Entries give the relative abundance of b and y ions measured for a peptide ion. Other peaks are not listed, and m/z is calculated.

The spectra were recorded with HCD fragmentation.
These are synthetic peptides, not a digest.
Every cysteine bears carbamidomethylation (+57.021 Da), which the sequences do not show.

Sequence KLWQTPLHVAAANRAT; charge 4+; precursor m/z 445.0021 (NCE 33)
674.358=100 y7+
120.066=69 y1+
461.247=58 y4+
603.321=51 y6+
532.284=49 y5+
455.746=46 y9++
773.426=44 y8+
560.815=33 y11++
675.368=32 y13++
502.787=22 b8++
556.324=22 b4+
242.186=18 b2+
552.322=15 b9++
428.266=12 b3+
587.840=12 b10++
347.204=11 y3+
623.359=11 b11++
867.509=11 b7+
910.485=11 y9+
512.288=10 y10++

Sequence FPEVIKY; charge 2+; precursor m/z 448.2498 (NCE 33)
374.716=100 y6++
310.176=47 y2+
182.081=37 y1+
651.371=24 y5+
748.424=18 y6+
522.329=16 y4+
374.171=15 b3+
423.260=15 y3+
473.239=13 b4+
245.128=12 b2+

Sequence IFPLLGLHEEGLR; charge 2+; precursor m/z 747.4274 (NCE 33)
617.351=100 y11++
910.474=45 y8+
1233.695=33 y11+
1023.558=25 y9+
512.283=22 y9++
740.369=21 y6+
690.885=13 y12++
261.160=11 b2+
568.825=9 y10++
1136.642=8 y10+
358.213=7 b3+
603.310=7 y5+
853.453=7 y7+
345.224=6 y3+
175.119=5 y1+
455.741=5 y8++
474.267=5 y4+
370.688=4 y6++
471.297=3 b4+
641.402=2 b6+
584.381=1 b5+

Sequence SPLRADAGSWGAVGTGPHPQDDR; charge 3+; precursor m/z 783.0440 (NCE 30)
630.284=100 y5+
290.146=92 y2+
1079.486=79 y10+
859.424=67 b18++
1029.493=57 b21++
540.247=43 y10++
549.770=41 b11++
175.119=37 y1+
1169.570=37 b12+
864.396=36 y7+
921.417=35 y8+
640.341=28 b6+
855.432=27 b9+
585.289=24 b12++
461.212=23 y8++
1022.465=23 y9+
1098.533=22 b11+
1268.638=20 b13+
1087.006=19 b22++
854.395=18 y17++
589.781=17 y11++
1041.511=17 b10+
432.702=15 y7++
768.400=15 b8+
511.736=14 y9++
767.343=14 y6+
625.300=12 y12++
634.823=12 b13++
1178.555=11 y11+
1306.613=10 y13+
1426.707=10 b15+
1483.729=10 b16+
711.378=8 b7+
653.810=7 y13++
663.333=7 b14++
947.427=7 y19++
315.646=6 y5++
384.175=6 y6++
1325.660=6 b14+

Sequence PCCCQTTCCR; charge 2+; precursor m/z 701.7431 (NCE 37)
1145.396=100 y8+
985.365=75 y7+
258.091=65 b2+
697.276=63 y5+
1305.426=61 y9+
596.228=43 y4+
825.334=43 y6+
495.180=26 y3+
418.121=17 b3+
175.119=16 y1+
335.150=16 y2+
578.152=4 b4+
706.211=3 b5+
573.201=1 y8++

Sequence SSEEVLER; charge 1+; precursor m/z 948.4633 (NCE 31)
175.119=100 y1+
433.157=56 b4+
516.314=49 y4+
645.357=43 y5+
532.225=41 b5+
417.246=12 y3+
304.162=9 y2+
304.114=8 b3+